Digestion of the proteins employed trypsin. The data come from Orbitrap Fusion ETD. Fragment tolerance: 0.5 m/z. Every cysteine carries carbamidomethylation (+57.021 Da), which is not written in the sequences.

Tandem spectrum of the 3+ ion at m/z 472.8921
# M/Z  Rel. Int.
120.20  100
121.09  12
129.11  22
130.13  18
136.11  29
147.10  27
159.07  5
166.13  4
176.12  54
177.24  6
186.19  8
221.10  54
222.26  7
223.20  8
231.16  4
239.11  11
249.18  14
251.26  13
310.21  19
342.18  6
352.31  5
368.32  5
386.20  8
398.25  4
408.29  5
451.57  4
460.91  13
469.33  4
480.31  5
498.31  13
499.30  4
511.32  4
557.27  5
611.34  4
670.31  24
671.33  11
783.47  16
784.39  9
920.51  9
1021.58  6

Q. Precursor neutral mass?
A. The neutral mass is 1415.654 Da, from (m/z − 1.00728) × 3.

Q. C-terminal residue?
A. K, that is, lysine.

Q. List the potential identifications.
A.
1. FTFTHLGDGMYK: 99%

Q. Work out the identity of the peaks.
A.
ion	m/z
y1	147.10
y2	310.21
y4	498.31
y6	670.31
y7	783.47
y8	920.51
y8^2	460.91
y9	1021.58
y9^2	511.32
b2	249.18
y1-H2O	129.11
b2-H2O	231.16
a2	221.10
a3	368.32
a4	469.33
imm(F)	120.20
imm(Y)	136.11
y4 13C	499.30
y6 13C	671.33
y7 13C	784.39

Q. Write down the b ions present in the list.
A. b2.

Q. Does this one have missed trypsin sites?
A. There are none.